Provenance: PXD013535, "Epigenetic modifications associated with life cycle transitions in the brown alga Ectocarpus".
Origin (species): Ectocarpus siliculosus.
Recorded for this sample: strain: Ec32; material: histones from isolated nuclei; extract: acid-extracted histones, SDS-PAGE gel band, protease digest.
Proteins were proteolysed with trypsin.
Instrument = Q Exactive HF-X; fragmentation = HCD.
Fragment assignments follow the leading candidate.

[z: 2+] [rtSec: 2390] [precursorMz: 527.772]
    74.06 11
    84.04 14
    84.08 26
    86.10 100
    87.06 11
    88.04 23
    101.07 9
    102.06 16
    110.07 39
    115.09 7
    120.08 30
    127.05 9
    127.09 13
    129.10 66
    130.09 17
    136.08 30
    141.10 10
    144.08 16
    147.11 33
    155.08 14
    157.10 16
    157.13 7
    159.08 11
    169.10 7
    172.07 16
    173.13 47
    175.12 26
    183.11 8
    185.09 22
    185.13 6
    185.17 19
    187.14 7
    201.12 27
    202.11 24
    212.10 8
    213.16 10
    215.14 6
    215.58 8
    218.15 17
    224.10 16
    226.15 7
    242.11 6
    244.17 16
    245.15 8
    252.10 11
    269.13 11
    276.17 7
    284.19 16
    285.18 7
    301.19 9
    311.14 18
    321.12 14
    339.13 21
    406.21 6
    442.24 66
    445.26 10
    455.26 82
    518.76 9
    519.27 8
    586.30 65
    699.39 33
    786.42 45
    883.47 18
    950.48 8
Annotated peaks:
  147.11 y1 +K
  244.17 y2 +P
  301.19 y3 +G
  455.26 y5 +PG
  586.30 y6 +M
  699.39 y7 +L
  786.42 y8 +S
  883.47 y9 +P
  442.24 y9++
  172.07 b2 +NG
  269.13 b3 +P
  129.10 y1-H2O
  130.09 y1-NH3
  226.15 y2-H2O
  252.10 b3-NH3
  339.13 b4-NH3
  87.06 a1
  144.08 a2
  518.76 precursor-H2O++
  127.09 internal GP-CO
  155.08 internal GP
  157.10 internal PS-CO
  173.13 internal SL-CO
  183.11 internal SL-H2O
  185.09 internal PS
  201.12 internal SL
  212.10 internal PGG
  224.10 internal GPS-H2O
  242.11 internal GPS
  84.08 imm. K-NH3
  86.10 imm. L/I
What it could be:
  NGPSLMPGGPK | 0.99
Modified residues: none
Molecular formula: C45H75N13O14S
Theoretical neutral mass: 1053.5277 Da
Matched intensity: 65%
Protein match: 6-phosphogluconate dehydrogenase, decarboxylating (Esi_0159_0020, D7FLC9)
Location: 147-157
Stretches of unproven order: N1-G2, P7-G8